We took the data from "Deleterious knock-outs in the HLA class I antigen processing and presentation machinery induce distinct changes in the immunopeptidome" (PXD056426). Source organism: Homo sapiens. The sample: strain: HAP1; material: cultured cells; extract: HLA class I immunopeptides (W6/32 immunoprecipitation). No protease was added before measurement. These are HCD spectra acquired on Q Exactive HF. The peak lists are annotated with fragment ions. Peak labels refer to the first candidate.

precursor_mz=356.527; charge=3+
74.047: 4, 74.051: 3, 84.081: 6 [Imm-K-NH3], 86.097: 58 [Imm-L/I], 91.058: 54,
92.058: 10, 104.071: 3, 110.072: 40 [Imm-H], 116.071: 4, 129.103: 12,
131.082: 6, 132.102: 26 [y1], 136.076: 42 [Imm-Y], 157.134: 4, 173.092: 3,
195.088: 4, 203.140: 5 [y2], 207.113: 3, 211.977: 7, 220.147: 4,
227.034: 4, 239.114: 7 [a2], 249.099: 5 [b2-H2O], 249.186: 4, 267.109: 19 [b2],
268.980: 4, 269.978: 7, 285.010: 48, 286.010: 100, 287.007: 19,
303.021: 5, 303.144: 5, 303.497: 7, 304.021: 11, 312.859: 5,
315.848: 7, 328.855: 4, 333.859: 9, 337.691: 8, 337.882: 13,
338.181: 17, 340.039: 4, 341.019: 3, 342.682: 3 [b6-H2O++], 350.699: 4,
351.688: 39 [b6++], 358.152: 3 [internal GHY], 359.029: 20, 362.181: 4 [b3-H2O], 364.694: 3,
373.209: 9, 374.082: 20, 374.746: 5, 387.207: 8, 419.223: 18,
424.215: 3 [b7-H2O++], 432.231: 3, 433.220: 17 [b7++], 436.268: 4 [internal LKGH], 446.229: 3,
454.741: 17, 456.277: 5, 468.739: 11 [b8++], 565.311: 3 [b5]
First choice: HELKGHYAI (98%)
Chemical formula: C49H74N14O13
Intensity explained: 36%
Bonds covered: 5 of 8
Source protein: E3 ubiquitin-protein ligase RNF216 (RNF216, Q9NWF9)
Protein's organism: Homo sapiens
Precursor neutral mass: 1066.559 Da